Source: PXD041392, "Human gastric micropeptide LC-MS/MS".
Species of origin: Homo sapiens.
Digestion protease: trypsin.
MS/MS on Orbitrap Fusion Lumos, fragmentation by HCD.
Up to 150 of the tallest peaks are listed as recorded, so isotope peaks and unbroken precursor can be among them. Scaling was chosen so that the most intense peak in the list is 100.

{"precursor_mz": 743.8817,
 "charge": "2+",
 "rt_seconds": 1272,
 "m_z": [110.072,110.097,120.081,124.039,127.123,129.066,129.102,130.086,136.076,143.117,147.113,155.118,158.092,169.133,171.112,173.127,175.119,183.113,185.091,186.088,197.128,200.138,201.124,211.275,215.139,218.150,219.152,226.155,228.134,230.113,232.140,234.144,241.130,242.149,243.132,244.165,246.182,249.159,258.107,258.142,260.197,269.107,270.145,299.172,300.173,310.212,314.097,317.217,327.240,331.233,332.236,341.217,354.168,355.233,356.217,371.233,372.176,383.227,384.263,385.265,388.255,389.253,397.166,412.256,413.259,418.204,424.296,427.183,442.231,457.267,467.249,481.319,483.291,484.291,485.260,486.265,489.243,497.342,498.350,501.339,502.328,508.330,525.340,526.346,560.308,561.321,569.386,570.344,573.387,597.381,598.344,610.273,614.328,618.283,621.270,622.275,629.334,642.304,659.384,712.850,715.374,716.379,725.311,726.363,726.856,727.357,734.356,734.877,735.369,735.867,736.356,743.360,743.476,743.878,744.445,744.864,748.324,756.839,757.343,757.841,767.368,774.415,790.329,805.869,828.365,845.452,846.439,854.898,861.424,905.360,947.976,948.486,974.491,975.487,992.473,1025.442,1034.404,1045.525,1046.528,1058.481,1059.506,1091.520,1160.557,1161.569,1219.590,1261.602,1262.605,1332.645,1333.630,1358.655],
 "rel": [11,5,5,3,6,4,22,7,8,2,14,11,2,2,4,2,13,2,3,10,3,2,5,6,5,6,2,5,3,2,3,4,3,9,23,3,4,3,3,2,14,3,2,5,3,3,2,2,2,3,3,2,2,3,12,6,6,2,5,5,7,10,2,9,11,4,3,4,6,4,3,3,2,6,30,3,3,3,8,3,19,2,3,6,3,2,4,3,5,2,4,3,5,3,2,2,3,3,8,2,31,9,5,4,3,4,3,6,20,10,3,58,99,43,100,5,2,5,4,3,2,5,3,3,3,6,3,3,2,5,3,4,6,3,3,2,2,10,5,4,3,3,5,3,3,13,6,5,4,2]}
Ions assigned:
- y1, 175.119
- y6, 659.384
- y7, 774.415
- y8, 845.452
- y9, 974.491
- y10, 1045.525
- y11, 1160.557
- y12, 1261.602
- y13, 1332.645
- b1, 155.118
- b2, 226.155
- b4, 442.231
- b6, 642.304
- b8, 828.365
- y1-NH3, 158.092
- a1, 127.123
- parent-H2O++, 734.877
- parent-NH3++, 735.369
- parent++, 743.878
- parent-NH3++ iso1, 735.867
- y9 iso1, 975.487
- y10 iso1, 1046.528
- y11 iso1, 1161.569
- y12 iso1, 1262.605
Proposed sequence: [Delta:H(2)C(2)]-KATDAEADVASLNR (moderate, 70%)